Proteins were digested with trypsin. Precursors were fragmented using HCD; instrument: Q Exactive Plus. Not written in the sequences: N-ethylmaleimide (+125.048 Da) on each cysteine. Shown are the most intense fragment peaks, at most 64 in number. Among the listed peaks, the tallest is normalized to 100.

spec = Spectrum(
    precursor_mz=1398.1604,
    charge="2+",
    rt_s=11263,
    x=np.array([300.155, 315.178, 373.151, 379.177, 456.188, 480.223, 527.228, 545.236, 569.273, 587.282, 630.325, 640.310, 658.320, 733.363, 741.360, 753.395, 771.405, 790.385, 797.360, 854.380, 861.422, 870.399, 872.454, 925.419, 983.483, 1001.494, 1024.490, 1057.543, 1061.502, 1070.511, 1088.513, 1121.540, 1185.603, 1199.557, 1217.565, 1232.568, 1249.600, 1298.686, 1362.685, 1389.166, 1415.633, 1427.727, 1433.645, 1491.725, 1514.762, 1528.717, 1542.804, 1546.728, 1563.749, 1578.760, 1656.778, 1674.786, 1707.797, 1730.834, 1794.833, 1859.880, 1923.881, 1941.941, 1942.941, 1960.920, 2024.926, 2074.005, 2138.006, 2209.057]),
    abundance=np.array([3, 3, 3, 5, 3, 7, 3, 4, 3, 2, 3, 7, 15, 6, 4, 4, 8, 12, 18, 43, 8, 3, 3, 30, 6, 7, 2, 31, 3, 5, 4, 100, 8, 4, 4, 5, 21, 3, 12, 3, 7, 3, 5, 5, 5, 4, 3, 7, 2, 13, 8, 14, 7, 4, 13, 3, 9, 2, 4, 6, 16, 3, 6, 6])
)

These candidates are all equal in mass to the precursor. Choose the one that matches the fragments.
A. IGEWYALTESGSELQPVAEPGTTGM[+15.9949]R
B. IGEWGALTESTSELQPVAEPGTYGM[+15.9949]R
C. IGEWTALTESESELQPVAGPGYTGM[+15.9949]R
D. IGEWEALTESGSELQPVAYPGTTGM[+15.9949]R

IGEWTALTESESELQPVAGPGYTGM[+15.9949]R, listed as C. Number of matched b and y ions: 3 for A, 5 for B, 28 for C and 3 for D.

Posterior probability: 99%
Fragment ions: 1121.540 (y11+); 854.380 (y8+); 1057.543 (y11-CH4SO+); 925.419 (y9+); 1249.600 (y12+); 797.360 (y7+); 2024.926 (y19+); 658.320 (b6+); 1674.786 (b15+); 1578.760 (y15+); 1794.833 (y17+); 790.385 (y8-CH4SO+); 1362.685 (y13+); 1923.881 (y18+); 861.422 (y9-CH4SO+); 1656.778 (b15-H2O+); 771.405 (b7+); 1185.603 (y12-CH4SO+); 1546.728 (b14+); 640.310 (b6-H2O+); 480.223 (y4+); 1707.797 (y16+); 1415.633 (b13-H2O+); 1001.494 (b9+); 2138.006 (y20+); 983.483 (b9-H2O+); 1960.920 (y19-CH4SO+); 2209.057 (y21+); 733.363 (y7-CH4SO+); 1514.762 (y15-CH4SO+); 1433.645 (b13+); 1491.725 (y14+); 1232.568 (y12-NH3+); 379.177 (y3+); 1070.511 (b10-H2O+); 1528.717 (b14-H2O+); 1217.565 (b11+); 1199.557 (b11-H2O+); 1942.941 (b18+ M+1); 1730.834 (y17-CH4SO+); 753.395 (b7-H2O+); 2074.005 (y20-CH4SO+); 872.454 (b8+); 1298.686 (y13-CH4SO+); 569.273 (b5-H2O+); 300.155 (b3+); 1859.880 (y18-CH4SO+); 315.178 (y3-CH4SO+); 630.325 (a6+); 373.151 (internal GEW); 1427.727 (y14-CH4SO+); 1389.166 (precursor-H2O++); 1024.490 (y10+); 587.282 (b5+); 1941.941 (b18+)